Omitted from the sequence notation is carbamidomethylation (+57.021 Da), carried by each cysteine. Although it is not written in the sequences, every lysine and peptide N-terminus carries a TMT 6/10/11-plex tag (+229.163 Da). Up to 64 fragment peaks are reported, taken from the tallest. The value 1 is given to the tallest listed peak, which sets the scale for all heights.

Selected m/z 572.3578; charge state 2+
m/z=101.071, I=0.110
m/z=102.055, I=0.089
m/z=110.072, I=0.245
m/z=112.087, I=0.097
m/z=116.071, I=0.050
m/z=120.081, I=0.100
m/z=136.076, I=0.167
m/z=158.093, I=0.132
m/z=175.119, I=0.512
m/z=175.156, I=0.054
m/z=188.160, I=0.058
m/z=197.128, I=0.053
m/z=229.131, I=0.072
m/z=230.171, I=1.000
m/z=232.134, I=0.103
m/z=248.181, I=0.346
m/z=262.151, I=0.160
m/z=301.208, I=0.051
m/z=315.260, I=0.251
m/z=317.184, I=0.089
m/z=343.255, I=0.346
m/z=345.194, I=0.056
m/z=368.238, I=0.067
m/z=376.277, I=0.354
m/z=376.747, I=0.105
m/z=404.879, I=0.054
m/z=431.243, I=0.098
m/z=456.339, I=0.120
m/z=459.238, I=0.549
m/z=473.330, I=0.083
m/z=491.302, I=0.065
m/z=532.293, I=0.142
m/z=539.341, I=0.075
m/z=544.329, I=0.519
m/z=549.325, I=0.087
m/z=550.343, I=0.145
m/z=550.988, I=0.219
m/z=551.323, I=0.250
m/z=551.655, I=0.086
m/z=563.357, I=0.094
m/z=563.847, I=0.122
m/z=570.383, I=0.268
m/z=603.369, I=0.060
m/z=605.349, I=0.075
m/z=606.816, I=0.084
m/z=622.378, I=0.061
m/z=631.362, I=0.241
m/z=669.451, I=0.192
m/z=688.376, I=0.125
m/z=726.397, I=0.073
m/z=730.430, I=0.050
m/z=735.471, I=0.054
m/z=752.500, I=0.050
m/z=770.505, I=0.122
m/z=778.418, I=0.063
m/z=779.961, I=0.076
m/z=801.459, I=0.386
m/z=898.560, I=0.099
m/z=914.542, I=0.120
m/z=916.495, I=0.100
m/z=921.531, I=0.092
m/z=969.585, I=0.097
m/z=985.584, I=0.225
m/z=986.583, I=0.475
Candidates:
1. ILNVTQAR - almost certain
Modified residues: only the fixed ones | Elemental formula: C47[13C]4H91N14[15N]O14 | Mass error: +3.1 ppm | Intensity explained: 38% | Cleavages seen: 7 of 7 | Measured neutral mass: 1142.701 Da
Peak annotations: immonium Q 101.071, immonium R-17 112.087, y1-17 158.093, y1 175.119, y2-17 229.131, whole tag 230.171, a1 315.260, b1 343.255, b2 456.339, precursor-18(2+) 563.357, precursor-17(2+) 563.847, b3 570.383, b4 669.451, y6 688.376, b5 770.505, y7 801.459, b6 898.560

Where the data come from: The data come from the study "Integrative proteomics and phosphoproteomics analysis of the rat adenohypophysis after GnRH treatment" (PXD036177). The sample material stems from Rattus norvegicus. Experimental condition: material: adenohypophysis; multiplexed conditions: negative control and GnRH (gonadorelin) treated. Digested with trypsin. Acquisition details: instrument Q Exactive HF, fragmentation HCD.